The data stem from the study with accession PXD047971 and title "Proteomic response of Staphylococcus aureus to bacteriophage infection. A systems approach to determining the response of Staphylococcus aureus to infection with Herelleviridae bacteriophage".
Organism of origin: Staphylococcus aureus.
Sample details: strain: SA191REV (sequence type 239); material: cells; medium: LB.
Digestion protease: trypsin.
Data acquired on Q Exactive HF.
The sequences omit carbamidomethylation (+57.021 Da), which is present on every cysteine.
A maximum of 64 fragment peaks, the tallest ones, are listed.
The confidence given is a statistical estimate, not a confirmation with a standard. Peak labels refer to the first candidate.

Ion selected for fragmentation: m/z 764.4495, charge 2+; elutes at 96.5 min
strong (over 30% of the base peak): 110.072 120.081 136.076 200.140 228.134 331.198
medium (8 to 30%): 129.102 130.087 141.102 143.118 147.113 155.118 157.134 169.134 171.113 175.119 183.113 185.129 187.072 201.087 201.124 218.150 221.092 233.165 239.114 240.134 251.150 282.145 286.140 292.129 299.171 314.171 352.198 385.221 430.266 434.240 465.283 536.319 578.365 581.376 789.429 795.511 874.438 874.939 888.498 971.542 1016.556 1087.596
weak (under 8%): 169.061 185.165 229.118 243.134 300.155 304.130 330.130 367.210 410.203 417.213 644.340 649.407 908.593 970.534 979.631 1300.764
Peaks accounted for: y1 147.11 | y2 218.15 | y5 581.38 | y7 795.51 | y8 908.59 | y9 979.63 | y12 1300.76 | b2 228.13 | b3 299.17 | y1-18 129.10 | y1-17 130.09 | y2-17 201.12 | b3-17 282.15 | a2 200.14 | internal-LTH 352.20 | internal-LLTH 465.28 | imm(H) 110.07 | imm(Y) 136.08
Likeliest peptide: NIASYALLTHLIAK - 0.99
PTMs: none
Error: +1.6 ppm
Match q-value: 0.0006
Taxon: Staphylococcus aureus
Neutral mass: 1526.884 Da
Residues the ladder does not order: N1-I2, S4-Y5, L8-T9, H10-I12